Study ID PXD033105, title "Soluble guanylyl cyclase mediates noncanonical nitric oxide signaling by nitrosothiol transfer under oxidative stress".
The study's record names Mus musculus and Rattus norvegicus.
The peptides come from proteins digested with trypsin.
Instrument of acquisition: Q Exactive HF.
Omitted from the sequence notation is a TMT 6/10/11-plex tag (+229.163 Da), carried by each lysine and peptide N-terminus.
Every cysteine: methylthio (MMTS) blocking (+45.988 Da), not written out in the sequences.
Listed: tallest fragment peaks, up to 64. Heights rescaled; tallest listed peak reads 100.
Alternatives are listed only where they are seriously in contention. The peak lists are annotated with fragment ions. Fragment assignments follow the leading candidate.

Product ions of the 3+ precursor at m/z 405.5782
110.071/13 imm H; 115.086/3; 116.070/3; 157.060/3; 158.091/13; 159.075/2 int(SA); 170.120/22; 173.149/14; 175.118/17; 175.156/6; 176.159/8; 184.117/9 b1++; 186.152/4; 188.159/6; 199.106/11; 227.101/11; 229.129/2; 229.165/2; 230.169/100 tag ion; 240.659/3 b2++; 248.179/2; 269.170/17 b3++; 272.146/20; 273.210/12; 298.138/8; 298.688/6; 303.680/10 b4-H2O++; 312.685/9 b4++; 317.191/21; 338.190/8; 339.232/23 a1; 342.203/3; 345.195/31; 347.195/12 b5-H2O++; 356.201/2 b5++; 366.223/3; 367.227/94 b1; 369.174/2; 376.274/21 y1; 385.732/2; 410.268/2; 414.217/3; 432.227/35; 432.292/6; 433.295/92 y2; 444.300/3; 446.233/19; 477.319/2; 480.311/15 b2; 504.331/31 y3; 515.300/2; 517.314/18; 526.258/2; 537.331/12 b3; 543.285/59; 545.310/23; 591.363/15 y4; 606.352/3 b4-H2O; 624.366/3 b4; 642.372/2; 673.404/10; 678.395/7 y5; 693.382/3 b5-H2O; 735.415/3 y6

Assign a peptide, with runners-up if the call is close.
HLGSSAGK
Confidence in the match: firm